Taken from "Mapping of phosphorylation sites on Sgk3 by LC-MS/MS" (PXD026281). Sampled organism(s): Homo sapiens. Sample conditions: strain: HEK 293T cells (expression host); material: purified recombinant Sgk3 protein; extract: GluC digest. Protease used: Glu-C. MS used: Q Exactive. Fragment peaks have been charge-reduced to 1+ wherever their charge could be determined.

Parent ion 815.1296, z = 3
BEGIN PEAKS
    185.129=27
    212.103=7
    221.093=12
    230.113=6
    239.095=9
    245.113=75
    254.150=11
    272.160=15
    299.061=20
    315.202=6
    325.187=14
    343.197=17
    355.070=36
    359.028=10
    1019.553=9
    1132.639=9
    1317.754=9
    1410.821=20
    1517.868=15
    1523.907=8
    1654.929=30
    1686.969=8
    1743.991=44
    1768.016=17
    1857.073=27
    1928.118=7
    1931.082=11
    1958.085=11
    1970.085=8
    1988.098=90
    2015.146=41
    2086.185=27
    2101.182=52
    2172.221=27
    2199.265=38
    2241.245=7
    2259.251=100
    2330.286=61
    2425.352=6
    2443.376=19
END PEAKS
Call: IASALGYLHSIK[+57.0215]IVYRDLKPE (90%)
Modifications: carbamidomethylation on K12
Molecular formula: C113H183N29O31
Monoisotopic mass: 2442.3635 Da
Share of listed intensity explained: 74%
Bond coverage: 16 of 20
Taxon: Homo sapiens
Observed mass: 2442.367 Da
Order not fixed by the main ion series: S10-I11, R16-D17, L18-K19, P20-E21
Marked peaks: 245.11 (y2), 1019.55 (y8), 1132.64 (y9), 1317.75 (y10), 1517.87 (y12), 1654.93 (y13), 1768.02 (y14), 1931.08 (y15), 1988.10 (y16), 2101.18 (y17), 2172.22 (y18), 2259.25 (y19), 2330.29 (y20), 185.13 (b2), 272.16 (b3), 343.20 (b4), 1523.91 (b14), 1686.97 (b15), 1958.09 (b17), 2199.27 (b19), 1970.09 (y16-18), 2241.25 (y19-18), 254.15 (b3-18), 325.19 (b4-18), 315.20 (a4), 2443.38 (parent), 212.10 (internal ASA-18), 221.09 (internal GY), 230.11 (internal ASA)